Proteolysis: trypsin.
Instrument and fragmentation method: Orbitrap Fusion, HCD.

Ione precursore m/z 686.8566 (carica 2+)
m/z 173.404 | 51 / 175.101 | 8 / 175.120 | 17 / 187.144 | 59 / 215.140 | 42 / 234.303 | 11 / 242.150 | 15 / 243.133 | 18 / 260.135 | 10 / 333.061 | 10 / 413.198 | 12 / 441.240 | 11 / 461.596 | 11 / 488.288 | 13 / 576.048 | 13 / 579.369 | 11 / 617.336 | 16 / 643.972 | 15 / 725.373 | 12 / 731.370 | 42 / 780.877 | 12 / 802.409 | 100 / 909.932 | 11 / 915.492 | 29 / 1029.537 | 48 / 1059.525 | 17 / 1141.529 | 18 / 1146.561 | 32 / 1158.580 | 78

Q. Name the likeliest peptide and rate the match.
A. TLENLANEAEIR (firm)

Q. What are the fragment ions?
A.
175.120,y1
187.144,a2
215.140,b2
243.133,internal LE
488.288,y4
731.370,y6
802.409,y7
915.492,y8
1029.537,y9
1158.580,y10

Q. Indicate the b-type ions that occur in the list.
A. b2.

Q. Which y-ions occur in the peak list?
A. y1, y4, y6, y7, y8, y9 and y10.

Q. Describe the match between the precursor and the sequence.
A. m/z (calc) = 686.8570; error = -0.6 ppm.

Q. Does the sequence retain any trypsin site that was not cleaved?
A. None.